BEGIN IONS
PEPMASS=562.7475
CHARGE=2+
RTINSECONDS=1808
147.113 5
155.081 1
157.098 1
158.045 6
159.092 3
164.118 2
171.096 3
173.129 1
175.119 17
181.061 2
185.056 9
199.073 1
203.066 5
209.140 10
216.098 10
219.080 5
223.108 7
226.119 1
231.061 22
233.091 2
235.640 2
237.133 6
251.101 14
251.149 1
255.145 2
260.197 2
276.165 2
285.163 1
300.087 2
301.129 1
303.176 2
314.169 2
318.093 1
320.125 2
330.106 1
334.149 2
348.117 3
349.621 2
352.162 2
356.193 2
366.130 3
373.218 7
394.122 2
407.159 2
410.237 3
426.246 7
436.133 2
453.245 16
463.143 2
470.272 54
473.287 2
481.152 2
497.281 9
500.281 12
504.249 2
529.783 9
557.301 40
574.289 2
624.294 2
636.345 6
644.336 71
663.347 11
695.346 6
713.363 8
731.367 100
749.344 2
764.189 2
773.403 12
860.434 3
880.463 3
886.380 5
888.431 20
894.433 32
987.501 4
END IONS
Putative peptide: N[+0.9840]DYSSSPPTR [0.98]
PTMs: deamidation on N1 | Chemical formula: C46H69N13O20 | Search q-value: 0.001 | Measured neutral mass: 1123.480 Da
Assignments: y1 = 175.119, a2 = 203.066, internal YS-CO = 223.108, b2 = 231.061, internal YS-H2O = 233.091, internal YS = 251.101, y2 = 276.165, y3-NH3 = 356.193, a3 = 366.130, y3 = 373.218, b3 = 394.122, y4-NH3 = 453.245, b4-H2O = 463.143, y4 = 470.272, b4 = 481.152, y5 = 557.301, y6 = 644.336, y7-H2O = 713.363, y7 = 731.367, y8 = 894.433

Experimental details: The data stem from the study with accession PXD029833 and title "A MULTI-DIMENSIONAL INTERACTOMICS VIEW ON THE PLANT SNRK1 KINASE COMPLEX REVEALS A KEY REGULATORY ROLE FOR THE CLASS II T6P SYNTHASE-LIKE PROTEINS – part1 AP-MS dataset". Organism: Arabidopsis thaliana. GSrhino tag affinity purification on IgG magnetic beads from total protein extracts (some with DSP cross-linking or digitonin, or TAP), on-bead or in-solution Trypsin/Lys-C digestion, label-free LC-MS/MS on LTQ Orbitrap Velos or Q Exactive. The protease used was trypsin.